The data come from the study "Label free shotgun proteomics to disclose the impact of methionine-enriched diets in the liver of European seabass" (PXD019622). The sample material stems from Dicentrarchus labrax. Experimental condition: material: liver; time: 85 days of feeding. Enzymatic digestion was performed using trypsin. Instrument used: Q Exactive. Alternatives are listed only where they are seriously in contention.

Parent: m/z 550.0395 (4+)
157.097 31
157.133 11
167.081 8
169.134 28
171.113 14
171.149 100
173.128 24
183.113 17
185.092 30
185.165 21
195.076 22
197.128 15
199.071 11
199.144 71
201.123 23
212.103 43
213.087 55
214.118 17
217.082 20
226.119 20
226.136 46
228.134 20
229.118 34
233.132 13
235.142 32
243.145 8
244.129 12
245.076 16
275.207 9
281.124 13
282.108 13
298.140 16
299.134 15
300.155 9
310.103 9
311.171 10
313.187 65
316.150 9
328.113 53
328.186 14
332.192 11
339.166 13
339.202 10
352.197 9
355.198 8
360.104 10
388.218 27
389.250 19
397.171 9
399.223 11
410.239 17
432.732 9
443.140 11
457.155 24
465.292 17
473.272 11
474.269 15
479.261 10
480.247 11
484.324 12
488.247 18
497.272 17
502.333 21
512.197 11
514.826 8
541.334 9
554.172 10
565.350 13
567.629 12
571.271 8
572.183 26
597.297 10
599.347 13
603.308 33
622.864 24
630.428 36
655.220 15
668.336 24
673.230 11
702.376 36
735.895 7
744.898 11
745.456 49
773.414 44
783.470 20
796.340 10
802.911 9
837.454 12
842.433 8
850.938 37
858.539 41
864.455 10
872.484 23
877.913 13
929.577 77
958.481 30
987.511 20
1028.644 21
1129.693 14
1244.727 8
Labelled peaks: 171.15 is a2, 199.14 is b2, 275.21 is y2, 281.12 is internal NPS-H2O, 298.14 is internal DTV-H2O, 299.13 is internal NPS, 300.16 is internal AID, 311.17 is internal VNP, 313.19 is b3, 316.15 is internal DTV, 328.11 is internal PDD, 360.10 is internal DDE, 389.25 is y3, 397.17 is internal PSPD, 410.24 is b4, 457.16 is internal PDDE, 465.29 is y8++, 479.26 is b5-H2O, 480.25 is b5-NH3, 484.32 is y4-H2O, 497.27 is b5, 502.33 is y4, 512.20 is internal PSPDD, 514.83 is y9++, 565.35 is y10++, 567.63 is y15+++, 572.18 is internal PDDED, 622.86 is y11++, 630.43 is y5, 673.23 is internal PDDEDT, 735.90 is y13-H2O++, 744.90 is y13++, 745.46 is y6, 850.94 is y15++, 858.54 is y7, 929.58 is y8, 1028.64 is y9, 1129.69 is y10, 1244.73 is y11
What it could be:
1) VVNPSPDDEDTVAIDKLNKK - 99%
Mods: none; Elemental formula: C94H157N25O35; Calculated monoisotopic mass: 2196.1274 Da; Mass error: +0.7 ppm; Explained intensity: 45%; Bonds covered: 15 of 19; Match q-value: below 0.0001
Looks chimeric with: IDVAVEAAAGGK, 2+, precursor 550.80. Ions: 229.12 is b2, 328.19 is b3, 332.19 is y4, 399.22 is b4, 474.27 is y6, 603.31 is y7, 702.38 is y8, 773.41 is y9, 872.48 is y10, 987.51 is y11